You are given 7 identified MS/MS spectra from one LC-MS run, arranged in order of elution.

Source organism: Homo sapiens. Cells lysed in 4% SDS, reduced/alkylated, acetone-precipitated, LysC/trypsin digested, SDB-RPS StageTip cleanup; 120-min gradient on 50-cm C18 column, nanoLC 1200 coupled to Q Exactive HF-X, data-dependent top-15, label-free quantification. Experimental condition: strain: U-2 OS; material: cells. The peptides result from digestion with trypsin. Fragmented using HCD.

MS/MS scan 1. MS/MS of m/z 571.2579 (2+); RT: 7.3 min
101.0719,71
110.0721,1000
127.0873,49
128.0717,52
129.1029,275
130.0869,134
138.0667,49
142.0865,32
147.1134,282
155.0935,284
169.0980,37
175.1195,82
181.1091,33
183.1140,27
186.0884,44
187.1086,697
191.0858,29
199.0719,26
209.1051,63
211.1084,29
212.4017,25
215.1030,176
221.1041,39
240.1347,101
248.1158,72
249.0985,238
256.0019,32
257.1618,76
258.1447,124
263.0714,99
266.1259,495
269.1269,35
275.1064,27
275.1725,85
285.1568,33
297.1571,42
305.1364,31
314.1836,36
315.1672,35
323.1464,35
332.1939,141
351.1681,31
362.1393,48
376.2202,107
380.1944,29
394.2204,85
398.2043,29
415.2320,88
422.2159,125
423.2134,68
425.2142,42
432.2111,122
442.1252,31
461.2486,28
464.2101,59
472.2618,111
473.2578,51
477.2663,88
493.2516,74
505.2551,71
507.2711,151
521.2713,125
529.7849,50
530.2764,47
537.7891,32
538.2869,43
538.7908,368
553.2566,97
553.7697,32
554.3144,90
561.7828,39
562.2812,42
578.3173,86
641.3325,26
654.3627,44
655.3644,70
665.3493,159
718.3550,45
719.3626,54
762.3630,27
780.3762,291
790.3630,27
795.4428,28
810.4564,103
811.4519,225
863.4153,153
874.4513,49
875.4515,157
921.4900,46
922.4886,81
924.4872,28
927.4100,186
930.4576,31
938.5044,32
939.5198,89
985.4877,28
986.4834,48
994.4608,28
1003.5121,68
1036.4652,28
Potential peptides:
1. DVM(ox)DSTTTQK, 99%
Modified residues: oxidation on M3; Elemental formula: C44H76N12O21S; Explained intensity: 33%; Bond coverage: 8 of 9; Taxon: Homo sapiens
Explained peaks:
101.0719	immonium Q
129.1029	y1-H2O
130.0869	y1-NH3
147.1134	y1
187.1086	a2
215.1030	b2
257.1618	y2-H2O
258.1447	y2-NH3
275.1725	y2
362.1393	b3
376.2202	y3
432.2111	y8-CH4SO^2+
464.2101	y8^2+
477.2663	y4
578.3173	y5
665.3493	y6
762.3630	y7-H2O
780.3762	y7
863.4153	y8-CH4SO
927.4100	y8

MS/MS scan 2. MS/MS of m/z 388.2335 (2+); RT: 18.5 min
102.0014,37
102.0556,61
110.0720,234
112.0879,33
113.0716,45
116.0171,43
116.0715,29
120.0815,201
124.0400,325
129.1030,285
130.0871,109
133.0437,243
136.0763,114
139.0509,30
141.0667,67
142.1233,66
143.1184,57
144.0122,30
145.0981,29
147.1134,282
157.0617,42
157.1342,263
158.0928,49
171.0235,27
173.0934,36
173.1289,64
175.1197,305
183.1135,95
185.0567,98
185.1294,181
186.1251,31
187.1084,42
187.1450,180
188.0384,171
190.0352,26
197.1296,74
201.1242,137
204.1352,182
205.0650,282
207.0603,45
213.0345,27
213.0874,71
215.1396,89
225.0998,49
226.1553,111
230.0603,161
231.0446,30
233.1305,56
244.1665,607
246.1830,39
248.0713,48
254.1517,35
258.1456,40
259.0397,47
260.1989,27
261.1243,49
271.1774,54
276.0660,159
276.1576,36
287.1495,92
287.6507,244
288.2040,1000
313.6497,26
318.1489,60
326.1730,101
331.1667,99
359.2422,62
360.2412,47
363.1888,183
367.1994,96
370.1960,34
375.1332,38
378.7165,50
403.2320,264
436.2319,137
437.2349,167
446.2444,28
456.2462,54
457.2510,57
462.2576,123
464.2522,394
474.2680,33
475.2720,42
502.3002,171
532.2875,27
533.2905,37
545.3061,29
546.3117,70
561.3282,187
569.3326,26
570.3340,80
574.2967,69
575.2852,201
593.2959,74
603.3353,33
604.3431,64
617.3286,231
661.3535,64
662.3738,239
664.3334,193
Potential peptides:
1. ITVVSEK, 90%
Modified residues: none; Elemental formula: C34H62N8O12; Explained intensity: 16%; Bond coverage: 6 of 6; Taxon: Homo sapiens
Explained peaks:
102.0556	immonium E
129.1030	y1-H2O
130.0871	y1-NH3
147.1134	y1
187.1450	a2
197.1296	b2-H2O
215.1396	b2
258.1456	y2-H2O
276.1576	y2
363.1888	y3
462.2576	y4
561.3282	y5
662.3738	y6

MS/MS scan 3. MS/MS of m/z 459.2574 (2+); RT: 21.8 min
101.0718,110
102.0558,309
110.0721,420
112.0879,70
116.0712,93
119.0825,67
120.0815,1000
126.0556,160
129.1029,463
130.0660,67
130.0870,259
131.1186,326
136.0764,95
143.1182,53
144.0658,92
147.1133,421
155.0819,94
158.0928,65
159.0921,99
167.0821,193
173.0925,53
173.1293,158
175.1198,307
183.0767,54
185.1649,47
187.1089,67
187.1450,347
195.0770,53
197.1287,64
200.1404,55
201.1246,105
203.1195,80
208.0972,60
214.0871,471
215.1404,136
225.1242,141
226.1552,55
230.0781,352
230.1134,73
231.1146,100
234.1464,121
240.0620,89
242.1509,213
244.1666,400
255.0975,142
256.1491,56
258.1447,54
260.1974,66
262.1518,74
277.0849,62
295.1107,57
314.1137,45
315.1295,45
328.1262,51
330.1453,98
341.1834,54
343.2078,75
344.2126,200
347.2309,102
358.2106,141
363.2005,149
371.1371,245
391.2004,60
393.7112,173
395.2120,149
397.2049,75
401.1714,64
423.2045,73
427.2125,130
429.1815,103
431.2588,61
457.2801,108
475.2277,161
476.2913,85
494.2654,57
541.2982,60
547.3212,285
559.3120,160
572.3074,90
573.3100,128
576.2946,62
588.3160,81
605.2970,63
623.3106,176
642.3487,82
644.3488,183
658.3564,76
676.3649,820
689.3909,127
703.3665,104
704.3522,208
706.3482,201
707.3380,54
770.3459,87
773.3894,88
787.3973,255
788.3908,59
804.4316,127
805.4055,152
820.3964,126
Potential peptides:
1. LQEALTSR, 99%
Modified residues: none; Elemental formula: C38H68N12O14; Explained intensity: 21%; Bond coverage: 6 of 7; Taxon: Homo sapiens
Explained peaks:
101.0718	immonium Q
102.0558	immonium E
112.0879	immonium R-NH3
158.0928	y1-NH3
175.1198	y1
225.1242	b2-NH3
242.1509	b2
262.1518	y2
363.2005	y3
393.7112	y7-H2O^2+
547.3212	y5
658.3564	y6-H2O
676.3649	y6
787.3973	y7-NH3
804.4316	y7

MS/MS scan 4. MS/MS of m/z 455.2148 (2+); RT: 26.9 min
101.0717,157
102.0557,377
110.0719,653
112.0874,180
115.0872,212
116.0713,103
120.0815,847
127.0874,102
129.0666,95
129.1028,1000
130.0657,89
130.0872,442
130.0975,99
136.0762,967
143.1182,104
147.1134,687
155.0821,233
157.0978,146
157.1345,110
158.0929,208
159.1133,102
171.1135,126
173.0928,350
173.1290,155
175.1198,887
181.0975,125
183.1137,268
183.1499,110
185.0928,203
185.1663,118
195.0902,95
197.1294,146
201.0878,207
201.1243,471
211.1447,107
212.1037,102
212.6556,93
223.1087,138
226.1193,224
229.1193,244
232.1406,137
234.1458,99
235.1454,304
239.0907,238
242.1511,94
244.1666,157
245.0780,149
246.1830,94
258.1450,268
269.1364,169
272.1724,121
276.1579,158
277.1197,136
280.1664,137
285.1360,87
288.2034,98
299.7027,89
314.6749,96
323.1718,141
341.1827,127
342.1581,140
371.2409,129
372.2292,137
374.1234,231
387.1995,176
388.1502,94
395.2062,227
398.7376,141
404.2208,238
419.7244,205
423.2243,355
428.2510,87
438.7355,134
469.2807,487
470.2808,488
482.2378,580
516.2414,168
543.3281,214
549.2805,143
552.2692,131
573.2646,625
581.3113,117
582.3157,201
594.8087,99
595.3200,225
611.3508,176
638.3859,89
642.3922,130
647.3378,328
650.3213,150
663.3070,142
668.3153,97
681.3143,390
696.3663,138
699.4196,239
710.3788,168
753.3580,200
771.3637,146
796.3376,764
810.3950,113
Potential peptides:
1. LDEEFEK, 99%
Modified residues: none; Elemental formula: C40H60N8O16; Explained intensity: 28%; Bond coverage: 6 of 6; Taxon: Homo sapiens
Explained peaks:
102.0557	immonium E
120.0815	immonium F
129.1028	y1-H2O
130.0872	y1-NH3
147.1134	y1
201.1243	a2
229.1193	b2
258.1450	y2-H2O
276.1579	y2
374.1234	internal-DEE
423.2243	y3
552.2692	y4
663.3070	y5-H2O
681.3143	y5
796.3376	y6
Further peaks fit a co-eluting peptide: RTEEGPTLSYGR (3+), giving y1 175.1198, y2 232.1406, b3 387.1995, y3 395.2062, y4 482.2378, b4 516.2414, b5 573.2646, y5 595.3200, y6 696.3663, b7 771.3637

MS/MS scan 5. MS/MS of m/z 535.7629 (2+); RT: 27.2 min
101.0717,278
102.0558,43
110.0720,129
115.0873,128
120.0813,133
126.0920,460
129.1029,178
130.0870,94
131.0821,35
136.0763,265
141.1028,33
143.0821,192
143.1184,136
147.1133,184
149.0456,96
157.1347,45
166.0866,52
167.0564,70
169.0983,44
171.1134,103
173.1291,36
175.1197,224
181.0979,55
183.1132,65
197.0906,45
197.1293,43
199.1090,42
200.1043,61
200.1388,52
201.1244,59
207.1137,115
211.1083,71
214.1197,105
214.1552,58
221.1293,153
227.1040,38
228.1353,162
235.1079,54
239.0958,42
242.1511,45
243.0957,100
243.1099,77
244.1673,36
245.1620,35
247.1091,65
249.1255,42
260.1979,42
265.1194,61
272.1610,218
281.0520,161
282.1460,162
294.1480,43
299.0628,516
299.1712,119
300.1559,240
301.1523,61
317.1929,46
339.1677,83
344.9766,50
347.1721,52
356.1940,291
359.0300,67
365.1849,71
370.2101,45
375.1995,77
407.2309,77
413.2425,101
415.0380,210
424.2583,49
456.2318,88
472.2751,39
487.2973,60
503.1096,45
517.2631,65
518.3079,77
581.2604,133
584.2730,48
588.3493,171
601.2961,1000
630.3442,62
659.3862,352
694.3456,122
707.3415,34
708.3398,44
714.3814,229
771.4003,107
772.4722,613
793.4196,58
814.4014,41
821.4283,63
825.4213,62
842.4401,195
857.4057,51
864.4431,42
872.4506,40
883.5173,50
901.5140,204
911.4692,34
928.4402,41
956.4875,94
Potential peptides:
1. AAAYLSEAM(ox)K, 90%
Modified residues: oxidation on M9; Elemental formula: C46H75N11O16S; Explained intensity: 17%; Bond coverage: 7 of 9; Taxon: Homo sapiens
Explained peaks:
102.0558	immonium E
115.0873	a2
129.1029	y1-H2O
130.0870	y1-NH3
136.0763	immonium Y
143.0821	b2
147.1133	y1
214.1197	b3
294.1480	y2
339.1677	y6-NH3^2+
347.1721	y3-H2O
365.1849	y3
517.2631	y5-CH4SO
581.2604	y5
630.3442	y6-CH4SO
694.3456	y6
857.4057	y7
864.4431	y8-CH4SO
928.4402	y8
Further peaks fit a co-eluting peptide: INQLPEAER (2+), giving y1 175.1197, b2 228.1353, b3 356.1940, y3 375.1995, y5 601.2961, y6 714.3814, y7 842.4401

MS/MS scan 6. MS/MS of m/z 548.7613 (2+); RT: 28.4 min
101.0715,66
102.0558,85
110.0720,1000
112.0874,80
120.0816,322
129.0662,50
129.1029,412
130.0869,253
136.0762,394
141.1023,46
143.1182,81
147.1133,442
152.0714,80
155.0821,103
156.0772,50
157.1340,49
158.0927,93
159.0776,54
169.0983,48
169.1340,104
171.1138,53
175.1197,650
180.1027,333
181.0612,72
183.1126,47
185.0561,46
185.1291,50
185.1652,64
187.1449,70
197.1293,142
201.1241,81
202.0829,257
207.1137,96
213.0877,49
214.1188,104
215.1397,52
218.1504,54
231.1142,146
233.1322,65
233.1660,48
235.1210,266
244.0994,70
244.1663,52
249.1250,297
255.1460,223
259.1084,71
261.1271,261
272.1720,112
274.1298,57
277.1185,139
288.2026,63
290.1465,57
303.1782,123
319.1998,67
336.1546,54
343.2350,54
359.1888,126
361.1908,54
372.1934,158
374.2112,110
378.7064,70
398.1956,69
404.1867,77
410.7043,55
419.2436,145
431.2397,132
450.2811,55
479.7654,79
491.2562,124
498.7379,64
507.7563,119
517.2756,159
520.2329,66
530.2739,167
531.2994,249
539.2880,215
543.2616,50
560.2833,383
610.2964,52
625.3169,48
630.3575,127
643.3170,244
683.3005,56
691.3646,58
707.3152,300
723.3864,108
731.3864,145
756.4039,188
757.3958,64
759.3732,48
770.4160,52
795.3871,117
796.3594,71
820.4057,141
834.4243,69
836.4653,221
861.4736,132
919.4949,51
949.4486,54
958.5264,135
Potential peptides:
1. EFLM(ox)EQQR, 99%
Modified residues: oxidation on M4; Elemental formula: C46H73N13O16S; Explained intensity: 27%; Bond coverage: 6 of 7; Taxon: Homo sapiens
Explained peaks:
101.0715	immonium Q
102.0558	a1
112.0874	immonium R-NH3
120.0816	immonium F
158.0927	y1-NH3
175.1197	y1
249.1250	a2
259.1084	b2-H2O
277.1185	b2
303.1782	y2
372.1934	b3-H2O
378.7064	y6-CH4SO^2+
410.7043	y6^2+
431.2397	y3
543.2616	y4-NH3
560.2833	y4
643.3170	y5-CH4SO
707.3152	y5
756.4039	y6-CH4SO
820.4057	y6
949.4486	y7-H2O

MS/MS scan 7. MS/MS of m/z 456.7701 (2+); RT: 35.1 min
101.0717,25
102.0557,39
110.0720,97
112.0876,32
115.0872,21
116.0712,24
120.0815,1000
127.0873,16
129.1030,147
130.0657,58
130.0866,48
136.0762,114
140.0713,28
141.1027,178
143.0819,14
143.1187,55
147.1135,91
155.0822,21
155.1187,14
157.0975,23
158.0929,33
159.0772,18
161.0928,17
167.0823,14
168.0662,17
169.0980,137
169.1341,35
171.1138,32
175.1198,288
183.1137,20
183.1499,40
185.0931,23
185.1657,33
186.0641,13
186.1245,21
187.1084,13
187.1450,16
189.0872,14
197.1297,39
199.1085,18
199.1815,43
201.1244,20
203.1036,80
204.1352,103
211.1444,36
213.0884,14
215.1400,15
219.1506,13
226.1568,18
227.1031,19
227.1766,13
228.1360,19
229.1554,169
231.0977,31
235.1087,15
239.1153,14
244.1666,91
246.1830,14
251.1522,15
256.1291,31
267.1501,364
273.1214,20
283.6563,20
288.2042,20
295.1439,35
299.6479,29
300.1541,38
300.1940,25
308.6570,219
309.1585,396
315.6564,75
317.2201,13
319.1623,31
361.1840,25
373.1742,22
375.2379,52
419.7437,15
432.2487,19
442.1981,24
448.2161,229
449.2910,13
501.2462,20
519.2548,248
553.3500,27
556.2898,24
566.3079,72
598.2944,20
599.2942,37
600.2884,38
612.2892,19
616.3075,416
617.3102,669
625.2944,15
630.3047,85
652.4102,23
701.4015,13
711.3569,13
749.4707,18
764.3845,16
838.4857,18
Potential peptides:
1. YPVVHIGK, 90%
Modified residues: none; Elemental formula: C44H69N11O10; Explained intensity: 11%; Bond coverage: 5 of 7; Taxon: Homo sapiens
Explained peaks:
110.0720	immonium H
129.1030	y1-H2O
130.0866	y1-NH3
136.0762	immonium Y
147.1135	y1
186.1245	y2-H2O
187.1084	y2-NH3
204.1352	y2
300.1940	y3-NH3
317.2201	y3
375.2379	y7^2+
553.3500	y5
749.4707	y7
Further peaks fit a co-eluting peptide: FFPASADR (2+), giving y1 175.1198, b2 295.1439, y3 361.1840, y4 448.2161, y5 519.2548, y6 616.3075